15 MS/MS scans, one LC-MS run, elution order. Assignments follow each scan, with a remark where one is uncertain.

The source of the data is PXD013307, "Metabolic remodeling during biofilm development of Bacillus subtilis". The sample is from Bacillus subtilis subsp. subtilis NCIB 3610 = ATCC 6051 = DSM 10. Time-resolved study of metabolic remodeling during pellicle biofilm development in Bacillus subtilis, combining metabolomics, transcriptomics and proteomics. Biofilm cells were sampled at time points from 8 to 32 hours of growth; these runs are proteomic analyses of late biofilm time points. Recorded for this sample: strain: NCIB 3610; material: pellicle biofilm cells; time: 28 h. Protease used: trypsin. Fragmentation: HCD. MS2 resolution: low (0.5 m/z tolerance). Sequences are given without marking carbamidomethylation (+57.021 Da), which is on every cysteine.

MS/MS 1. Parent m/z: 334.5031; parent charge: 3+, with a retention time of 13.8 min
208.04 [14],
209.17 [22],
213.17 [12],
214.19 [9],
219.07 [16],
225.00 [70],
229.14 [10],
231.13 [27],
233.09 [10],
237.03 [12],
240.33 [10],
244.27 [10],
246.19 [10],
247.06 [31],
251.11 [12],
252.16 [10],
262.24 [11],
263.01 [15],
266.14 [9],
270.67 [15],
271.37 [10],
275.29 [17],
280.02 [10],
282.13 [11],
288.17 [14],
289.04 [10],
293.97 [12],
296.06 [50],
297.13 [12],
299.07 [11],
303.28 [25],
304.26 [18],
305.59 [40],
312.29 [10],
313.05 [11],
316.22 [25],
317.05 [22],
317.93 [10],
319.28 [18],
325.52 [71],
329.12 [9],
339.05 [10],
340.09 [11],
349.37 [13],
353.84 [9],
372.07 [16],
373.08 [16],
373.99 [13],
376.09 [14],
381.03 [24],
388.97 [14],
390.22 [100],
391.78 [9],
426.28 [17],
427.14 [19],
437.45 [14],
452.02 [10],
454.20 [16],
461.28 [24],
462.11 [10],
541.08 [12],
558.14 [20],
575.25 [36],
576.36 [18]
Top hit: SHAMNASKR
Conf.: confident
Formula: C39H68N16O13S
Precursor error: +0.2 ppm
Annotated peaks:
  390.22 y3
  225.00 b2
  296.06 b3
  305.59 y8^3+
  575.25 y5
  231.13 y4^2+
  303.28 y2
  461.28 y4
  427.14 b4
  288.17 y5^2+
  353.84 y6^2+

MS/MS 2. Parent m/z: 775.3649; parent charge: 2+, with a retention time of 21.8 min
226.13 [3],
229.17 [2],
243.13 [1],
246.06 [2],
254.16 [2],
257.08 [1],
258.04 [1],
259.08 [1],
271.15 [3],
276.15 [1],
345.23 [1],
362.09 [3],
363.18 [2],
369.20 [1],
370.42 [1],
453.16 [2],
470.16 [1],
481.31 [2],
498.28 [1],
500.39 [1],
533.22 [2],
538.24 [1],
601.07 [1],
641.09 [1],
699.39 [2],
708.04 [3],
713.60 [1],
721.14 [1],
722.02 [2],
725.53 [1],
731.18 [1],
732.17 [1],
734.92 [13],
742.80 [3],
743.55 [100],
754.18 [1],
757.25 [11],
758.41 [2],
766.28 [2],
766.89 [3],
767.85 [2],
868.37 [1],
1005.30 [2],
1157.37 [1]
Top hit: RNPIGSENMTGM(+15.99)AR
Conf.: leaning
Alternative assignments: RNPIGSENM(+15.99)TGMAR, doubtful
These differ only in where the modification sits.
Annotated peaks, assuming the first:
  271.15 b2
  766.28 precursor-18^2+
  533.22 y5-18

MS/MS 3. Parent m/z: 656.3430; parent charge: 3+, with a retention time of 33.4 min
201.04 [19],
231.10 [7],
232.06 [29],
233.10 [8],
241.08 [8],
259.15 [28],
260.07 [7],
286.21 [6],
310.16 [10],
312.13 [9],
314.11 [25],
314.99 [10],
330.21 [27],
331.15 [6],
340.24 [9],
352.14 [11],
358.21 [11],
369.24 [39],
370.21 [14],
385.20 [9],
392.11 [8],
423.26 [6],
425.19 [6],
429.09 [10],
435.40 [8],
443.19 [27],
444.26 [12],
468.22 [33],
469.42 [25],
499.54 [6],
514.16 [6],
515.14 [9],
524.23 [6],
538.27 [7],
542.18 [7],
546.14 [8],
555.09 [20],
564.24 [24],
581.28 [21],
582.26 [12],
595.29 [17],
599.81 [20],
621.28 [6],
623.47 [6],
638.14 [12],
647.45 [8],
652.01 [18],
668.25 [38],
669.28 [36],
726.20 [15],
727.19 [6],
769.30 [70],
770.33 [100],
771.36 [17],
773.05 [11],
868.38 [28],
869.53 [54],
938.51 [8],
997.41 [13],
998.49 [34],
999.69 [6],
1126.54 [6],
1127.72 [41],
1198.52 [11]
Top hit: VAHFRDPDHNLIEIYK
Conf.: fairly confident
Formula: C90H135N25O25
Precursor error: +0.5 ppm
Annotated peaks:
  599.81 y14^3+
  652.01 b11^2+
  595.29 b10^2+
  726.20 b6
  773.05 b13^2+
  310.16 y2
  515.14 y8^2+
  938.51 b8
  647.45 y5-18
  538.27 b9^2+
  727.19 b6 M+1
  621.28 y10^2+
  623.47 y15^3+
  1126.54 y9-18
  423.26 y3

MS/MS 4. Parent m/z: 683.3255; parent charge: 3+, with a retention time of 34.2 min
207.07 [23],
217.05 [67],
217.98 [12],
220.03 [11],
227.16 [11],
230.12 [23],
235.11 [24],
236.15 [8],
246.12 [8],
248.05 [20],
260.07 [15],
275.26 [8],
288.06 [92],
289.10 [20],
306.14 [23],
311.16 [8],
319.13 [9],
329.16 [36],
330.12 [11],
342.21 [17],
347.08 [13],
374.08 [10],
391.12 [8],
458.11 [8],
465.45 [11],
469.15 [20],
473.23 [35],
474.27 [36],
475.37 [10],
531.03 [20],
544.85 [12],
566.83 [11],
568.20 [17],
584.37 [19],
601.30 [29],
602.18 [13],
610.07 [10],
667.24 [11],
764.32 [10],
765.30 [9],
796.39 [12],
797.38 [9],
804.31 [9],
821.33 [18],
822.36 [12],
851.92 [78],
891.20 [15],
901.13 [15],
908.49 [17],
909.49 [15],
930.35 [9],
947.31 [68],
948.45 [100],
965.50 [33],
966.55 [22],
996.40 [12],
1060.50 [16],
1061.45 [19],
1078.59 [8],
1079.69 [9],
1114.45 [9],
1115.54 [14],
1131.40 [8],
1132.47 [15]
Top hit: CSVPEDCGFSIEVVGHKK
Conf.: confident
Formula: C87H138N24O29S2
Precursor error: +2.1 ppm
Annotated peaks:
  329.16 b3-18
  235.11 y4^2+
  469.15 y4
  248.05 b2
  568.20 y5
  901.13 y16^2+
  347.08 b3
  996.40 y9
  796.39 y7
  667.24 y6
  220.03 a2
  319.13 a3
  275.26 y2

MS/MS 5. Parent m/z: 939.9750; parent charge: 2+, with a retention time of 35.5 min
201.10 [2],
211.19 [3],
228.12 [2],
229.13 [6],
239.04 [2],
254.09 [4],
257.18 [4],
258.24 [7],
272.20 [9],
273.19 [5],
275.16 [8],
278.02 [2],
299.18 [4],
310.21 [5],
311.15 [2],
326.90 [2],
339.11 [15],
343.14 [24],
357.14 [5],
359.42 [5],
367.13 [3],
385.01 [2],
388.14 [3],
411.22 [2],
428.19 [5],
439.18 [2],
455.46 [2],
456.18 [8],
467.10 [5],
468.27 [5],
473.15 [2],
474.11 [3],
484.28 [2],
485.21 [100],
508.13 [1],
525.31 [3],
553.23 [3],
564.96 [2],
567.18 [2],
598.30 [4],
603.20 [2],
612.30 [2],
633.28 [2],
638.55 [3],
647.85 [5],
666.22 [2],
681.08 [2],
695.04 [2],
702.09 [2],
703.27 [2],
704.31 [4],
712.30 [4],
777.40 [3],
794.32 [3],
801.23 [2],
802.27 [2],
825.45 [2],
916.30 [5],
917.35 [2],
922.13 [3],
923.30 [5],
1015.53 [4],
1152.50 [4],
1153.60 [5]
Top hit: LASIVSHMTHSELYYK
Conf.: fairly confident
Formula: C85H131N21O25S
Precursor error: +0.5 ppm
Annotated peaks:
  272.20 b3
  456.18 y3-17 or a5
  310.21 y2
  357.14 a4
  1153.60 y9-18
  254.09 b3-18
  553.23 b6-18
  367.13 b4-18
  473.15 y3
  484.28 b5

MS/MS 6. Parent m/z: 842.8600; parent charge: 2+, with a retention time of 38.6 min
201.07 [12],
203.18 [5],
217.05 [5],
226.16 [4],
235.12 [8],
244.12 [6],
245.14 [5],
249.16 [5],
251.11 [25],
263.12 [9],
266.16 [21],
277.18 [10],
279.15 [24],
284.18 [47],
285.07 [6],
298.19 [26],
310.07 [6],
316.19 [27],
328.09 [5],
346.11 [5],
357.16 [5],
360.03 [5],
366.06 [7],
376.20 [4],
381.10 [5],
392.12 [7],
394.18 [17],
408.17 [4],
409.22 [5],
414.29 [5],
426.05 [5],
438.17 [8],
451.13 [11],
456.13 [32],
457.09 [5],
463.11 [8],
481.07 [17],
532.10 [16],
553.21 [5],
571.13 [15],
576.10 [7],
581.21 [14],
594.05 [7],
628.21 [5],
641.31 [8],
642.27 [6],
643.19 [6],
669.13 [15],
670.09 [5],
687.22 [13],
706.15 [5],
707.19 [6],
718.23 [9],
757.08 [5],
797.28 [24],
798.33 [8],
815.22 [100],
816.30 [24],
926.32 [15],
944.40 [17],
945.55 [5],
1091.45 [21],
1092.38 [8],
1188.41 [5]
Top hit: LSDYDFEPFDGDHK
Conf.: confident
Formula: C76H101N17O27
Precursor error: +0.1 ppm
Annotated peaks:
  815.22 y7
  284.18 y2
  456.13 y4
  316.19 b3
  298.19 b3-18
  797.28 y7-18
  816.30 y7 M+1
  1091.45 y9
  266.16 y2-18
  944.40 y8
  926.32 y8-18
  571.13 y5
  201.07 b2
  451.13 a4
  718.23 y6
  438.17 y4-18
  1092.38 y9 M+1
  594.05 b5
  576.10 b5-18
  457.09 y4 M+1
  553.21 y5-18
  381.10 y3-18
  945.55 y8 M+1
  1188.41 y10-18
  408.17 y7^2+

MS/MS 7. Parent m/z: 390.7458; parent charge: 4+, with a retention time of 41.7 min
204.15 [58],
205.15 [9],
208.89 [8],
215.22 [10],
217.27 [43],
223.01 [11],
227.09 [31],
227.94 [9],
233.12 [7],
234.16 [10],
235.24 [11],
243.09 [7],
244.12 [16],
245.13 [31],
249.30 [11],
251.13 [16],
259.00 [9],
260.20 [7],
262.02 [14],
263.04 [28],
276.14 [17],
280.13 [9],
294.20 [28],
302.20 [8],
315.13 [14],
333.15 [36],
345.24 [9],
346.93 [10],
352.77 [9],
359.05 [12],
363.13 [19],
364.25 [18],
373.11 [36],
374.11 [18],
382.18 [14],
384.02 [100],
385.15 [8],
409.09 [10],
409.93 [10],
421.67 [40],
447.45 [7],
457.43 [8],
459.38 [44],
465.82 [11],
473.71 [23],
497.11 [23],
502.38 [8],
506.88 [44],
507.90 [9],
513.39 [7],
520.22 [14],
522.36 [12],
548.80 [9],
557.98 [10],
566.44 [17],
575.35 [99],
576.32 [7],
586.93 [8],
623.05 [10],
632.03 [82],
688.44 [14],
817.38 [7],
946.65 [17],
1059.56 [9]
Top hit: ALLLHLRPVTLEGK
Conf.: confident
Formula: C72H126N20O18
Precursor error: -1.2 ppm
Annotated peaks:
  384.02 y10^3+
  575.35 y10^2+
  632.03 y11^2+
  204.15 y2
  506.88 y9^2+
  459.38 y12^3+
  421.67 y11^3+
  333.15 y3
  315.13 y3-18
  688.44 y12^2+
  557.98 b10^2+
  280.13 b3-18
  817.38 b7

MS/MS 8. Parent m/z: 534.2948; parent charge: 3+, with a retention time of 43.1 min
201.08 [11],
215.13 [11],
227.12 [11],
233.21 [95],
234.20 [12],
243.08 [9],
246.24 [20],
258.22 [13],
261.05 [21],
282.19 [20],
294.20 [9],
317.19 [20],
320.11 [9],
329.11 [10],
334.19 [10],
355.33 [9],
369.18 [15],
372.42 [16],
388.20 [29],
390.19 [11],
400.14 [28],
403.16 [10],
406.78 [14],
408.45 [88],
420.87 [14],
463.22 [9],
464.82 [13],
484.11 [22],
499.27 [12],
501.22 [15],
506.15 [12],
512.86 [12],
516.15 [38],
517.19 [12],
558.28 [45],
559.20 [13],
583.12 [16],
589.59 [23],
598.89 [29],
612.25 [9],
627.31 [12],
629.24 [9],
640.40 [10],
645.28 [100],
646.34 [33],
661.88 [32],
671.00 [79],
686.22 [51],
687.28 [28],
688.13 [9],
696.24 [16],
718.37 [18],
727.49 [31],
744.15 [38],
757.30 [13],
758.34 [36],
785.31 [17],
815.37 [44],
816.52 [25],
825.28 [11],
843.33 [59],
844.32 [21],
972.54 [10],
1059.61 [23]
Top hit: FLSGHSDVLSGLAAVK
Conf.: confident
Formula: C72H117N19O22
Precursor error: +0.3 ppm
Annotated peaks:
  645.28 y7
  233.21 a2
  671.00 y14^2+
  843.33 b8
  558.28 y6
  744.15 b7
  758.34 y8
  646.34 y7 M+1
  727.49 y15^2+
  388.20 y4
  598.89 y12^2+
  1059.61 y11
  844.32 b8 M+1
  261.05 b2
  317.19 y3
  246.24 y2
  501.22 y5
  559.20 y6 M+1
  627.31 y13^2+ or y7-18
  825.28 b8-18
  972.54 y10
  629.24 b6
  243.08 b2-18
  320.11 a3

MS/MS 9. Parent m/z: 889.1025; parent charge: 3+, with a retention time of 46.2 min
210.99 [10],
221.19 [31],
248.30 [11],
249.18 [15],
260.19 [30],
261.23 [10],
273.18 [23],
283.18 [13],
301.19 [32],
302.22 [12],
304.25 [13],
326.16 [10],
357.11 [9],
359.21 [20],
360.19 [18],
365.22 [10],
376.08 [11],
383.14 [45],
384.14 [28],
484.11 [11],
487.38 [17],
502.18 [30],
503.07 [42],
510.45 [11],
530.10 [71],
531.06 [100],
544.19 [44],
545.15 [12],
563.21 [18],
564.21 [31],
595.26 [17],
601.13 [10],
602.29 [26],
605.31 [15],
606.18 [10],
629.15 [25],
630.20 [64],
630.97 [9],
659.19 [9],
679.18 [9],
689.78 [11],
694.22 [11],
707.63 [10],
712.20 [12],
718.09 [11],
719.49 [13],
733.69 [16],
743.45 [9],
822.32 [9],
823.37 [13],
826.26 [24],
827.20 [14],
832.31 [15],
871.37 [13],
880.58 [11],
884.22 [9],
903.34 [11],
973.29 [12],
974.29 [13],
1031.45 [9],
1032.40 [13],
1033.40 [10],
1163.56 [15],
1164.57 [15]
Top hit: HYGGEPANFLDVGGGATAEKVTEAFK
Conf.: fairly confident
Formula: C119H177N31O39
Precursor error: +1.4 ppm
Annotated peaks:
  544.19 b5
  301.19 b2
  826.26 b8
  595.26 y5
  487.38 b9^2+
  827.20 b8 M+1
  283.18 b2-18
  712.20 b7
  545.15 b5 M+1
  973.29 b9
  694.22 y6 or b7-18
  365.22 y3
  679.18 b13^2+
  822.32 y7 or b17^2+

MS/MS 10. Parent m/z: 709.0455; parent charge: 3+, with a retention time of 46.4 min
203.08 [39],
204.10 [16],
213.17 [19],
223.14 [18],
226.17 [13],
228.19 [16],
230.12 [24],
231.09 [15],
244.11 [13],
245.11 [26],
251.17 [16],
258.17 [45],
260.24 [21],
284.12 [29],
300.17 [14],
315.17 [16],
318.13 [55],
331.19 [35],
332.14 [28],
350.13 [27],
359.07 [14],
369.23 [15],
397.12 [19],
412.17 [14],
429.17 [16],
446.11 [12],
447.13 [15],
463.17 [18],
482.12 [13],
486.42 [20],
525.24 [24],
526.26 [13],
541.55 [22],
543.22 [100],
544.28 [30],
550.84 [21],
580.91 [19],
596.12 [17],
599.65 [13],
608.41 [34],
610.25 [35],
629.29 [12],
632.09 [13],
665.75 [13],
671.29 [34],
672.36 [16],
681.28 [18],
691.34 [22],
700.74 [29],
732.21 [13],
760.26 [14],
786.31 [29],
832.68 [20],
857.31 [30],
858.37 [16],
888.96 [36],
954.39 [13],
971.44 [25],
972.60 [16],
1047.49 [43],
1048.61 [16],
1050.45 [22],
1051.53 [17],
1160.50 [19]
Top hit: YSVLSLNLGKPQTLEYDGK
Conf.: fairly confident
Formula: C96H153N23O31
Precursor error: +2.1 ppm
Annotated peaks:
  888.96 y16^2+
  350.13 b3
  1050.45 y9
  223.14 a2
  463.17 b4
  1051.53 y9 M+1
  251.17 b2
  732.21 y13^2+
  482.12 y4

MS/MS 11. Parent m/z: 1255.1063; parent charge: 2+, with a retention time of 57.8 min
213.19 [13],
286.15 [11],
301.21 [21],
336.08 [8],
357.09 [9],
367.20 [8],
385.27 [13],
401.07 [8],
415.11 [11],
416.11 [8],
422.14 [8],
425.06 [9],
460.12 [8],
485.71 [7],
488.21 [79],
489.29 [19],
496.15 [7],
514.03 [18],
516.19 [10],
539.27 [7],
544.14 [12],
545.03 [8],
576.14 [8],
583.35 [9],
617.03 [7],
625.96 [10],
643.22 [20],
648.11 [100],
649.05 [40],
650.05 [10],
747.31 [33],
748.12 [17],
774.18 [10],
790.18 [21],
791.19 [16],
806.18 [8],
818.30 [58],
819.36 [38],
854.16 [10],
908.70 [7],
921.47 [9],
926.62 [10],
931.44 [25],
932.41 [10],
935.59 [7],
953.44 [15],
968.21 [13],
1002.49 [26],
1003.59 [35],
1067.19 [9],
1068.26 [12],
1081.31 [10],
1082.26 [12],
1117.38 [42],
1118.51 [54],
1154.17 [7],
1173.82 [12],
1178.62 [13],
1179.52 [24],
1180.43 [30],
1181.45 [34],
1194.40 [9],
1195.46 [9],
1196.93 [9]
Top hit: VPSTEEM(+15.99)YNIIVDALAVCPTDR
Conf.: confident
Formula: C107H173N27O38S2
Precursor error: +4.2 ppm
Annotated peaks:
  648.11 y5
  488.21 y4
  818.30 y7
  1117.38 y10
  649.05 y5 M+1
  819.36 y7 M+1
  747.31 y6
  1180.43 b10
  1002.49 y9
  931.44 y8
  790.18 b7
  643.22 b6
  489.29 y4 M+1
  514.03 b5
  748.12 y6 M+1
  953.44 b8
  385.27 b4
  932.41 y8 M+1
  357.09 a4
  1067.19 b9
  367.20 b4-18
  496.15 b5-18

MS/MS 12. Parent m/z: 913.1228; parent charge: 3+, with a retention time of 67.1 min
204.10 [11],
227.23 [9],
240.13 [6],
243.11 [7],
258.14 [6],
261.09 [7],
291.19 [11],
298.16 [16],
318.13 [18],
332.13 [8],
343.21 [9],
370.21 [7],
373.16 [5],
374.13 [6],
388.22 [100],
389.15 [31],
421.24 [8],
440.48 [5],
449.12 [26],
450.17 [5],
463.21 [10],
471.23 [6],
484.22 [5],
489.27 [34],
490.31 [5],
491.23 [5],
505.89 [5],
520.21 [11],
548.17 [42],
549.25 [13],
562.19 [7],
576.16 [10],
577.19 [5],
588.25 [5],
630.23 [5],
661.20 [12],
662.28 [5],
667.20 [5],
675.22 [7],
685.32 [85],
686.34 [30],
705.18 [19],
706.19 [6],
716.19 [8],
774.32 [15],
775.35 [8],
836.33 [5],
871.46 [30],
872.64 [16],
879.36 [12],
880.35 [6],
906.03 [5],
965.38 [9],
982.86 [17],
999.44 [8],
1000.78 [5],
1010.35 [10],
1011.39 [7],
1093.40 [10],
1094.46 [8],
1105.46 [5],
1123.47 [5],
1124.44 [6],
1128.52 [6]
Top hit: LLPGYMVPAYMIEMEQWPVTPSGK
Conf.: confident
Formula: C127H193N27O34S3
Precursor error: +3.7 ppm
Annotated peaks:
  388.22 y4
  685.32 y7
  489.27 y5
  389.15 y4 M+1
  871.46 y8 or b8
  686.34 y7 M+1
  982.86 y17^2+
  774.32 b7
  204.10 y2
  291.19 y3
  227.23 b2
  343.21 y7^2+
  775.35 b7 M+1
  999.44 y9
  370.21 y4-18
  1128.52 y10
  471.23 y5-18
  490.31 y5 M+1
  588.25 y6
  1105.46 b10

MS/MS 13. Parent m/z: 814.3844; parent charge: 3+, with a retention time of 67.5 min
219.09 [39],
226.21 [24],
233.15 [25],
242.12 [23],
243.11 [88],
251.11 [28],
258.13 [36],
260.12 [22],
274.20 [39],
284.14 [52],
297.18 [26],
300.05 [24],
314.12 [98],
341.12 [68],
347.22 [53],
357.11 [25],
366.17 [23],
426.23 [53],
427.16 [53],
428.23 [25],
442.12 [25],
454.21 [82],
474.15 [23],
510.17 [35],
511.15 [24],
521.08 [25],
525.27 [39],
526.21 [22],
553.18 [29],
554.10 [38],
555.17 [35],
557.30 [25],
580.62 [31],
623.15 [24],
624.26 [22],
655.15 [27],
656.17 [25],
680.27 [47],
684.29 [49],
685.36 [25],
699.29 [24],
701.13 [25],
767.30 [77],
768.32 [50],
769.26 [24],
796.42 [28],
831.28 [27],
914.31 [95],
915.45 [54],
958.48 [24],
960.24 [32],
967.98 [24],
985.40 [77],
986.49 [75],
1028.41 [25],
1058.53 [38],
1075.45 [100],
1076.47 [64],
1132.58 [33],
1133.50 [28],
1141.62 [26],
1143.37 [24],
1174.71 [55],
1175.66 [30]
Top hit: NQALQEFEDYAM(+15.99)AFSGLYSLK
Conf.: confident
Formula: C110H161N25O36S
Precursor error: +2.3 ppm
Annotated peaks:
  1075.45 b9
  314.12 b3
  914.31 y8
  243.11 b2
  767.30 y7
  985.40 y9
  1076.47 b9 M+1
  915.45 y8 M+1
  347.22 y3
  768.32 y7 M+1
  684.29 b6
  680.27 y6
  510.17 y4
  1132.58 y10
  1133.50 y10 M+1
  831.28 b7
  655.15 b11^2+
  685.36 b6 M+1
  242.12 y2-18
  260.12 y2

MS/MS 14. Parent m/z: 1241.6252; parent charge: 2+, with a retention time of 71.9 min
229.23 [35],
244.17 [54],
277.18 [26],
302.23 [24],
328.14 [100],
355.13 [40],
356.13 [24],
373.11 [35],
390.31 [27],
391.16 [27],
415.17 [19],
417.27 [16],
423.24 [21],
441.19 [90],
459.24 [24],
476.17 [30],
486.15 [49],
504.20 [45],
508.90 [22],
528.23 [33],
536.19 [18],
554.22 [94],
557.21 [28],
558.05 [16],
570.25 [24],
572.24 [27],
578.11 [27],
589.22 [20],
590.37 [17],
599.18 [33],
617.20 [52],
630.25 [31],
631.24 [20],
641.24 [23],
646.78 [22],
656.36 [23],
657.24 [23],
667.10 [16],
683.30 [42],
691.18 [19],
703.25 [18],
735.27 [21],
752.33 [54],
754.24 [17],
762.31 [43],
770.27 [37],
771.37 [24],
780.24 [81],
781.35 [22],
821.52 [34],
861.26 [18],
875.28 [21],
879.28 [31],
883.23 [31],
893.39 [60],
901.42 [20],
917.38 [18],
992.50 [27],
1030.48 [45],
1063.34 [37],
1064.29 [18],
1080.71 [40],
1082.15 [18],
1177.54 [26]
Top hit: SDMGILYLVPTPIGNLEDMTFR
Conf.: fairly confident
Formula: C111H176N26O34S2
Precursor error: +3.0 ppm
Annotated peaks:
  554.22 y4
  780.24 b7
  893.39 b8
  752.33 a7
  617.20 b6
  486.15 b5-18
  504.20 b5
  762.31 b7-18
  373.11 b4-18
  599.18 b6-18
  476.17 a5
  992.50 b9
  1177.54 y10-18
  781.35 b7 M+1
  646.78 y11^2+
  423.24 y3
  589.22 a6
  536.19 y4-18

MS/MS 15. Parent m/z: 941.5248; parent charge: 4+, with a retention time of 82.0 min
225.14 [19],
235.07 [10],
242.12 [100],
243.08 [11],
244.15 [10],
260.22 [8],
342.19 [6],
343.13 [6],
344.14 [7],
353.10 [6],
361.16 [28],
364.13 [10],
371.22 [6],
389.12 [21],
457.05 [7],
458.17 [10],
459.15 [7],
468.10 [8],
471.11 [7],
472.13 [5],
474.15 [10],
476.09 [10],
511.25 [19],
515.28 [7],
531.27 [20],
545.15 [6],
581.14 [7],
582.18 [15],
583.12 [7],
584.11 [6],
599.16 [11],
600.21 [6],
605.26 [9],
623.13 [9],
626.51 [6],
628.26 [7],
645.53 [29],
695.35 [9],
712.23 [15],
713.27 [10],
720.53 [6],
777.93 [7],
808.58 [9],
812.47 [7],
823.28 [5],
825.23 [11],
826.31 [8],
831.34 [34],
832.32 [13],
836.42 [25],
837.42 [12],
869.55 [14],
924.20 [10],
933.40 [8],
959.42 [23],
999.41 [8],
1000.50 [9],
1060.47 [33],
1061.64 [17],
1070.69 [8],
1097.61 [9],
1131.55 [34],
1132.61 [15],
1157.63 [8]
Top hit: ELQDLIIPSVGLQILQNYLGGIDLSAYPLDGPLPK
Conf.: fairly confident
Formula: C174H280N40O52
Precursor error: +5.5 ppm
Annotated peaks:
  836.42 y8
  511.25 y5
  582.18 b5-17
  712.23 b6
  837.42 y8 M+1
  599.16 b5
  825.23 b7
  458.17 a4
  999.41 y9
  1157.63 y11
  468.10 b4-18
  581.14 b5-18
  583.12 b5-17 M+1
  600.21 b5 M+1
  353.10 b3-18
  371.22 b3